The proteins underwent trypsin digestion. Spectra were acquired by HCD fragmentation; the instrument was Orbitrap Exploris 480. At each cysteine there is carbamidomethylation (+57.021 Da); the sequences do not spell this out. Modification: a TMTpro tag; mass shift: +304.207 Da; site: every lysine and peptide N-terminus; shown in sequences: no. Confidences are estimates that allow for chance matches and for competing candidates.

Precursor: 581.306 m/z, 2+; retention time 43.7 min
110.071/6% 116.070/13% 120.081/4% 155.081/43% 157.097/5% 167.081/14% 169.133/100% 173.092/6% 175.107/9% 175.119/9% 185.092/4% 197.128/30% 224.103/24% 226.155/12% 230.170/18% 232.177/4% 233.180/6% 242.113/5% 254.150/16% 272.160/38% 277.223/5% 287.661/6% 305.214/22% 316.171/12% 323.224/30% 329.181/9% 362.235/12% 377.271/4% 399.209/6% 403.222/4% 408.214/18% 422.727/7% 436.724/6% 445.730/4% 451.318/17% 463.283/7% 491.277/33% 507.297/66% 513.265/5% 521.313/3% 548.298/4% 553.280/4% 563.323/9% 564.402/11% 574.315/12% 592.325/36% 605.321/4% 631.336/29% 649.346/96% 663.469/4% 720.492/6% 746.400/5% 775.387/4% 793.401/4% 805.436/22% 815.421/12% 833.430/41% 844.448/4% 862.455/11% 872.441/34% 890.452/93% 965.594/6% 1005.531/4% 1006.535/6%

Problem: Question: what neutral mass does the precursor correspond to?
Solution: Neutral mass = 2 × (m/z − 1.00728) = 1160.597 Da.

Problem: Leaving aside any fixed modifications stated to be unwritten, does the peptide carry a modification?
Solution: None to report.

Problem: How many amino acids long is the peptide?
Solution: Residues: 10.

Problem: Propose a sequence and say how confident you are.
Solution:
1. GETGPSGPVG (confidence 99%)

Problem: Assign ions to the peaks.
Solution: 155.081 is GP internal | 157.097 is y2-H2O | 167.081 is PS-H2O internal | 169.133 is PV-CO internal | 175.107 is y2 | 185.092 is PS internal | 197.128 is PV internal | 224.103 is GPS-H2O internal | 242.113 is GPS internal | 254.150 is y3-H2O | 272.160 is y3 | 305.214 is cleaved tag | 329.181 is y4 | 362.235 is b1 | 463.283 is a2 | 491.277 is b2 | 513.265 is y6 | 574.315 is b3-H2O | 592.325 is b3 | 631.336 is b4-H2O | 649.346 is b4 | 746.400 is b5 | 805.436 is a6 | 815.421 is b6-H2O | 833.430 is b6 | 862.455 is a7 | 872.441 is b7-H2O | 890.452 is b7